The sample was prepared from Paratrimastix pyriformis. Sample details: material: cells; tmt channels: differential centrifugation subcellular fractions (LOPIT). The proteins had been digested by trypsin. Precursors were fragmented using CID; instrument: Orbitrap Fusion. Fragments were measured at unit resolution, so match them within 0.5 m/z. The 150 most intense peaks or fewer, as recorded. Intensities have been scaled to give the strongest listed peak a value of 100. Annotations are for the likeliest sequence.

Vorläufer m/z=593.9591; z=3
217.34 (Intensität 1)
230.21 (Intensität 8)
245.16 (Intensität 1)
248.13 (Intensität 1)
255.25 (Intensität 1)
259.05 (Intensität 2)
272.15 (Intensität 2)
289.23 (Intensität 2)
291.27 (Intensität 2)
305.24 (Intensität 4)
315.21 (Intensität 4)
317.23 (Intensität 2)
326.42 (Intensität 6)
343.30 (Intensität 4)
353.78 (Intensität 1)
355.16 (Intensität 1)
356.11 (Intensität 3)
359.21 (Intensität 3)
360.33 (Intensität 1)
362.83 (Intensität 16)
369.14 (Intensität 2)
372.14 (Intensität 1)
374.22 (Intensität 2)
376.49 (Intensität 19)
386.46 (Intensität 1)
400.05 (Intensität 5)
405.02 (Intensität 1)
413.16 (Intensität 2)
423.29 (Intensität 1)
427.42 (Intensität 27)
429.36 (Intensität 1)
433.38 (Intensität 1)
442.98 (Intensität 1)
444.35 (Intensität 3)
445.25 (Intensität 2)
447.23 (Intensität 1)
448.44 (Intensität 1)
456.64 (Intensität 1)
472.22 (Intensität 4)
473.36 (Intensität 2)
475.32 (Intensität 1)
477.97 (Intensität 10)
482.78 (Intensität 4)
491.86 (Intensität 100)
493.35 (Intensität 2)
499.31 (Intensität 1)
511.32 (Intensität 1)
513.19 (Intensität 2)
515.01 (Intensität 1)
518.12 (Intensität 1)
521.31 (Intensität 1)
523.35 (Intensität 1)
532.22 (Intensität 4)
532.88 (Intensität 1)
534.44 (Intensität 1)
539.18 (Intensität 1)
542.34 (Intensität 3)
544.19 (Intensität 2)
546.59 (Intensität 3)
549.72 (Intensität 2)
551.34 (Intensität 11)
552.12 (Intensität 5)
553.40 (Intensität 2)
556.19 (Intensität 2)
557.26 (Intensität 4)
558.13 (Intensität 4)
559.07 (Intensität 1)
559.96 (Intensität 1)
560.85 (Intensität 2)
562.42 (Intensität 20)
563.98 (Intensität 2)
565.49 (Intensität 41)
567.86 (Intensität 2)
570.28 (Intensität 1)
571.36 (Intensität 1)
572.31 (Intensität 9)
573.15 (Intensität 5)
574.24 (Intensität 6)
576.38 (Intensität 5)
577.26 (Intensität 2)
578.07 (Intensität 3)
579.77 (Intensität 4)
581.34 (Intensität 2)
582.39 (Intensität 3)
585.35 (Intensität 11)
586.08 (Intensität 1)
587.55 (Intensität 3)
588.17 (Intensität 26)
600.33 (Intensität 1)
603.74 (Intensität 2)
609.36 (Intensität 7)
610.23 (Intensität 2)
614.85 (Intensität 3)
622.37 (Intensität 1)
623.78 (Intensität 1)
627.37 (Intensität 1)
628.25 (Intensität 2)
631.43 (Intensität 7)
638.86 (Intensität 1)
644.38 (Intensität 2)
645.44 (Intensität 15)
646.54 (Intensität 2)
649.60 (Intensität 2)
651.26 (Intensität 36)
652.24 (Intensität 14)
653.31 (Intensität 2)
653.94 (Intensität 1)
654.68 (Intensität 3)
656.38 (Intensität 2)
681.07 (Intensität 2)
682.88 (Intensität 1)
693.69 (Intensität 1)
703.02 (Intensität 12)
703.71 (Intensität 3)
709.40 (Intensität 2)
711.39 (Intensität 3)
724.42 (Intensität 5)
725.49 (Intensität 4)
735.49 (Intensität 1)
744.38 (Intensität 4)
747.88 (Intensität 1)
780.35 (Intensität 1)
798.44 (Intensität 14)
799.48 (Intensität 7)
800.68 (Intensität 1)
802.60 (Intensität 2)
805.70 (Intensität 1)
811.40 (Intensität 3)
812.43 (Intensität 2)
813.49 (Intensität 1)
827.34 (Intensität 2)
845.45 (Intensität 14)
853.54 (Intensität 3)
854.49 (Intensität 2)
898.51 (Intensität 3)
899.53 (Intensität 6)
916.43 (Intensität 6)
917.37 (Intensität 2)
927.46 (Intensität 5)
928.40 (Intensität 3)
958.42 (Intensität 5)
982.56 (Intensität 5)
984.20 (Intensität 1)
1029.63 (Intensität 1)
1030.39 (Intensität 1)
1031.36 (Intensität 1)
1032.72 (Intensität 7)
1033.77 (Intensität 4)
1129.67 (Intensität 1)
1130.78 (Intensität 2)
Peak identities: b6++ 491.86 | b7++ 565.49 | y3 651.26 | b5++ 427.42 | parent-H2O+++ 588.17 | y1 376.49 | b4++ 362.83 | b8++ 645.44 | y4 798.44 | y3 iso1 652.24 | b9++ 703.02 | y4 iso1 799.48 | b3 609.36 | b4 724.42 | y5 927.46 | b6 982.56 | b2 472.22 | a2 444.35 | b5 853.54 | y9++ 711.39 | y5 iso1 928.40 | b3 iso1 610.23 | b5 iso1 854.49
Proposed sequence: [+229.1629]-ELHDEEFC[+57.0215]DK[+229.1629] - very strong, 99%
Modified residues: a TMT 6/10/11-plex tag on the N-terminus, carbamidomethylation on C8 and a TMT 6/10/11-plex tag on K10
Calculated mass: 1778.8551 Da
From protein: LMBR1-like membrane protein (PAPYR_1670, A0ABQ8US63)
Position in protein: 72-81
Taxon: Paratrimastix pyriformis